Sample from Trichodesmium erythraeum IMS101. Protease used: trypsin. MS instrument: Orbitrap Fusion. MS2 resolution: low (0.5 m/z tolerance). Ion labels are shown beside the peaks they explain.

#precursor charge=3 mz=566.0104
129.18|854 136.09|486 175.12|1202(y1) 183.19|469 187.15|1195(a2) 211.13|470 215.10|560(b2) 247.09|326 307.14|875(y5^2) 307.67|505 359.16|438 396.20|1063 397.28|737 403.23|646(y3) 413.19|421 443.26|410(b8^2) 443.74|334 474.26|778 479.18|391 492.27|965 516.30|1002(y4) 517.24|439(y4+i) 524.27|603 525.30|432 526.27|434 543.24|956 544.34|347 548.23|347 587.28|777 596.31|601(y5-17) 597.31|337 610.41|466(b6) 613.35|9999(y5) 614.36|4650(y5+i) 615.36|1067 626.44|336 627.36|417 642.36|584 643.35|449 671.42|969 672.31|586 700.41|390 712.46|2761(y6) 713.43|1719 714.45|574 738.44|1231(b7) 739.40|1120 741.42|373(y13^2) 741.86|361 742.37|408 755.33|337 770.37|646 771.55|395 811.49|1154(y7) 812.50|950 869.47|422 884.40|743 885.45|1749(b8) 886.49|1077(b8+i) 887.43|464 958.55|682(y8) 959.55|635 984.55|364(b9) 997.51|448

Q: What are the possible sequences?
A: TLKPGLQFVVPLVER (0.99)

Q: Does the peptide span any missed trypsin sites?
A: None present.